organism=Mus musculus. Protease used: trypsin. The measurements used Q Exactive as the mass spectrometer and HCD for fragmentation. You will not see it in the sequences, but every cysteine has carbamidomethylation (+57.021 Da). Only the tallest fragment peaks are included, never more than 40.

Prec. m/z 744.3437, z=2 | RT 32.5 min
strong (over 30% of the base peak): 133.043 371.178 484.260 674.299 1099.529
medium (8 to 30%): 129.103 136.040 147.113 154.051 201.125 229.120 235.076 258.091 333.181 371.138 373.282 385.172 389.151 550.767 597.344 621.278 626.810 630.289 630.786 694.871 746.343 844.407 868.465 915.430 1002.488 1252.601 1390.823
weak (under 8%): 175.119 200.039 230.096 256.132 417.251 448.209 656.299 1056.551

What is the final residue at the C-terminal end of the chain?
K, that is, lysine.

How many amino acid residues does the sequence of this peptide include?
14 residues.

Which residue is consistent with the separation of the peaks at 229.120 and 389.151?
Observed difference: 160.031. Matching residue: cysteine (C) with carbamidomethylation. Residue mass: 160.031.

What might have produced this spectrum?
EVCPSAVAPEDGEK - near certain, 99%

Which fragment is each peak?
129.103,y1-H2O
133.043,C(cam) immonium
147.113,y1
201.125,a2
229.120,b2
256.132,int. PSA
333.181,y3
371.138,b3-H2O
389.151,b3
448.209,y4
621.278,y12-H2O++
630.289,y12++
630.786,y12++ iso1
656.299,y6-H2O
674.299,y6
844.407,y8
915.430,y9
1002.488,y10
1099.529,y11

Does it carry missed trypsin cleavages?
The peptide contains none.

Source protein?
Autophagy protein 5 (Atg5, Q99J83), residues 221 to 234.